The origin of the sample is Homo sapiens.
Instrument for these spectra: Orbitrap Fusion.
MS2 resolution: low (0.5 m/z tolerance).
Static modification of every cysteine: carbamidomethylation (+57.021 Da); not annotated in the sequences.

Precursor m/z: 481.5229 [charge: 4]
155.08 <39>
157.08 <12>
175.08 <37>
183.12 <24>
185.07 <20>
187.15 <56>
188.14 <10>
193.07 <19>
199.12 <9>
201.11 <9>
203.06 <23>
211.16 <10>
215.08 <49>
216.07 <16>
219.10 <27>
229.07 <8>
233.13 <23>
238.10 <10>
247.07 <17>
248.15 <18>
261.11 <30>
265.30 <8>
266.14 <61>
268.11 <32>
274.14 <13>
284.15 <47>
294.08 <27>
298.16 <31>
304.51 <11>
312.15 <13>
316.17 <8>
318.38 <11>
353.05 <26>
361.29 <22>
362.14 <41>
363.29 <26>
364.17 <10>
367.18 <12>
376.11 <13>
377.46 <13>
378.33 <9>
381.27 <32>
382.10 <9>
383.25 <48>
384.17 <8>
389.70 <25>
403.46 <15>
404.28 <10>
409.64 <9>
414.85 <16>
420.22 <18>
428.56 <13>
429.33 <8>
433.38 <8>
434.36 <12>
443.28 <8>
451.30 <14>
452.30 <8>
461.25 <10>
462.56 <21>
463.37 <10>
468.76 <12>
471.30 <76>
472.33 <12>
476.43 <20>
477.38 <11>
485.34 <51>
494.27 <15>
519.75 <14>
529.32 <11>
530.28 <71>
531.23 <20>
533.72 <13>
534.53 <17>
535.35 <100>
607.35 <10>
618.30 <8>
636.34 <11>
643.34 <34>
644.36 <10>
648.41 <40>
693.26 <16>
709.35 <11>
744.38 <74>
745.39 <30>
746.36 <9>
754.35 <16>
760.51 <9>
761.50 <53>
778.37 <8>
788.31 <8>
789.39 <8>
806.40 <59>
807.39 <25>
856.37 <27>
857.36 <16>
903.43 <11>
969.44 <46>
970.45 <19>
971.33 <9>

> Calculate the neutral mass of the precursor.
1922.062 Da. Working: subtract the proton mass 1.00728 from the m/z, then multiply by 4.

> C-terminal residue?
Lysine, symbol K.

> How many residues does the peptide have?
Length: 16 residues.

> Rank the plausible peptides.
K[Label:13C(6)15N(2)]HSQFIGYPITLFVEK[Label:13C(6)15N(2)]
Confidence: almost certain, 99%
Runners-up: none found

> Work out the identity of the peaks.
mz,ion
155.08,y1
274.14,b2
284.15,y2
383.25,y3
384.17,y3+i
461.25,a4
485.34,b8^2
530.28,y4
531.23,y4+i
533.72,b9^2
618.30,b5-H2O
636.34,b5
643.34,y5
744.38,y6
745.39,y6+i
778.37,a7
806.40,b7
807.39,b7+i
969.44,b8
970.45,b8+i